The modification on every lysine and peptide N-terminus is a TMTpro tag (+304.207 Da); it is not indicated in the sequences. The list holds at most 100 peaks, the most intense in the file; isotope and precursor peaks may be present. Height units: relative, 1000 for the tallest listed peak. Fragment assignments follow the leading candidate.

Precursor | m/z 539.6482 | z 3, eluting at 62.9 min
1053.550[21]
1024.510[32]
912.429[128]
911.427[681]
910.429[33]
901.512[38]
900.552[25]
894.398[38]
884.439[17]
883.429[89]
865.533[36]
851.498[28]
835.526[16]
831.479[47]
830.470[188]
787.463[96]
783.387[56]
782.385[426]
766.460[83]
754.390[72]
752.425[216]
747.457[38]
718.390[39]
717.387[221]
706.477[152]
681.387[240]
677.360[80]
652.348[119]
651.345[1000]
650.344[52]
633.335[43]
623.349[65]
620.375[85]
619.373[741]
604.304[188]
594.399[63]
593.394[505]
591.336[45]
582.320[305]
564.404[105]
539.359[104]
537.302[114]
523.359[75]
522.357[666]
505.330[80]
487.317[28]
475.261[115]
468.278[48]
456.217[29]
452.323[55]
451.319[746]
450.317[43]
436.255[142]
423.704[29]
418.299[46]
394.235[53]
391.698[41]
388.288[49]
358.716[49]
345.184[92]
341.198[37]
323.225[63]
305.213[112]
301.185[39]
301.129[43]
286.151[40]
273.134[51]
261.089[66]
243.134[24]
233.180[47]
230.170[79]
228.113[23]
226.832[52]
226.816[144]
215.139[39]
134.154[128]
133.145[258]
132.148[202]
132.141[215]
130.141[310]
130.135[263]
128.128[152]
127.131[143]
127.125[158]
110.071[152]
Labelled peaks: 619.373 is b_3 | 130.141 is reporter | 130.135 is reporter | 133.145 is reporter | 717.387 is y_6 | 132.141 is reporter | 132.148 is reporter | 604.304 is y_5 | 830.470 is y_7 | 127.125 is reporter | 128.128 is reporter | 127.131 is reporter | 134.154 is reporter | 475.261 is y_4 | 305.213 is cleaved tag | 787.463 is b_5 | 620.375 is b_3 isotope | 505.330 is b_2 | 831.479 is y_7 isotope | 418.299 is b_1 | 286.151 is y_2-NH3 | 718.390 is y_6 isotope | 901.512 is y_8 | 487.317 is b_2-H2O | 900.552 is b_6
Likeliest peptide: LSNPALLETAQR - 99%
Calculated monoisotopic mass: 1615.9218 Da
Share of listed intensity explained: 33%
From protein: Serine protease, subtilase family (Bd1444, Q6MN19)
Organism: Bdellovibrio bacteriovorus
Order not fixed by the main ion series: T9-R12
Apparently also in the isolation window: MTNMELAAK/3 at m/z 539.64, with 451.319 is y_1 | 522.357 is y_2 | 537.302 is b_2 | 593.394 is y_3 | 651.345 is b_3 | 706.477 is y_4 | 782.385 is b_4 | 911.427 is b_5 | 1024.510 is b_6

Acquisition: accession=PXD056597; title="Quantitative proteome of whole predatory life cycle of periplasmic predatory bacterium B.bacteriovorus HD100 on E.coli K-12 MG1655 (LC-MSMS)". The biological source of the sample is Bdellovibrio bacteriovorus HD100. Sample details: strain: HD100 and K-12 MG1655; material: cell pellet; genotype: wild type; medium: Ca/HEPES buffer. The proteins had been digested by trypsin. Spectra from Orbitrap Fusion Lumos.